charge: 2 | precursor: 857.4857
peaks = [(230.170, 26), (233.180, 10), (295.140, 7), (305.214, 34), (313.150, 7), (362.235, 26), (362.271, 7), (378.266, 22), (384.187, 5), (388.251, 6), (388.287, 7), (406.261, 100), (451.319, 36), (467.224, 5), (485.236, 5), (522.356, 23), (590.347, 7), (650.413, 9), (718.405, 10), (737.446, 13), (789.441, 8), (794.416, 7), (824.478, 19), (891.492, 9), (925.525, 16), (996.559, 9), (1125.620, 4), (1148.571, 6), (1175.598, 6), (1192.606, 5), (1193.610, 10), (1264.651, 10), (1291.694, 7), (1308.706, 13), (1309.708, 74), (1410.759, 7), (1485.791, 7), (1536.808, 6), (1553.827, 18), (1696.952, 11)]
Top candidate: [TMTpro]-TPSQATSSQAK[TMTpro] (very high, 99%)
Mods: a TMTpro tag on the N-terminus and a TMTpro tag on K11 | Elemental formula: C60[13C]14H126N16[15N]4O25 | Precursor mass error: +0.8 ppm | Explained intensity: 56% | Bond coverage: 9 of 10 | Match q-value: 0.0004 | Protein match: Membrane-bound acylglycerophosphatidylinositol O-acyltransferase MBOAT7 (Mboat7, Q8CHK3) | Observed mass: 1712.957 Da
Annotated peaks:
406.261: b1
451.319: y1
305.214: whole tag
522.356: y2
378.266: a1
824.478: y5
925.525: y6
737.446: y4
1308.706: y10
718.405: b4
650.413: y3
996.559: y7
789.441: b5
590.347: b3
295.140: PSQ-H2O internal
313.150: PSQ internal
384.187: PSQA internal
485.236: PSQAT internal
1192.606: b9

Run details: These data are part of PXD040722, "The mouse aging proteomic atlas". Organism of origin: Mus musculus. Recorded for this sample: strain: C57BL/6J; genotype: wild type; mixed in run: ages 6, 15, 24 and 30 months. Digest: trypsin. The instrument was Orbitrap Fusion Lumos.